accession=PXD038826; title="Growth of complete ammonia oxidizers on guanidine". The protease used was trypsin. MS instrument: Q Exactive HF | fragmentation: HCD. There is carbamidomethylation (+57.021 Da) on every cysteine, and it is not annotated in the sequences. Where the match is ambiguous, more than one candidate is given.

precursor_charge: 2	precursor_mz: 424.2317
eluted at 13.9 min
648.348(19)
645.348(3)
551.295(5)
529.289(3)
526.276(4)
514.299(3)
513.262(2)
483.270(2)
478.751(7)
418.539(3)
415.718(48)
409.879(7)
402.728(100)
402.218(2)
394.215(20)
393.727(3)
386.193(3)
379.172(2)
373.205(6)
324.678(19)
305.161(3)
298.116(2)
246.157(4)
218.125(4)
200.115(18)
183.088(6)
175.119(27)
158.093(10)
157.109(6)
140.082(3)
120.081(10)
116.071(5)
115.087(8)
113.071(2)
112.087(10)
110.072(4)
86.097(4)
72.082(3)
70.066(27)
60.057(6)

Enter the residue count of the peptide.
7 amino acid residues.

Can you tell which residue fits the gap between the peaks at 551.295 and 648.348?
With a residue mass of 97.053, proline (P) matches the gap of 97.053.

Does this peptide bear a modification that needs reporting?
Yes. Mods: carbamylation on the N-terminus.

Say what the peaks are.
y1 +R at 175.119, y5 at 551.295, y6 +P at 648.348, y6++ at 324.678, b1 +[Carbamyl]-R at 200.115, b5 at 526.276, y1-H2O at 157.109, y1-NH3 at 158.093, y2-NH3 at 305.161, precursor-NH3++ at 415.718, imm(P) at 70.066, imm(R-NH3) at 112.087, imm(F) at 120.081

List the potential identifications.
[Carbamyl]-RPGATFR, good

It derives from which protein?
Ribokinase (NITINOP_1955, A0A0S4KT27), residues 74 to 80.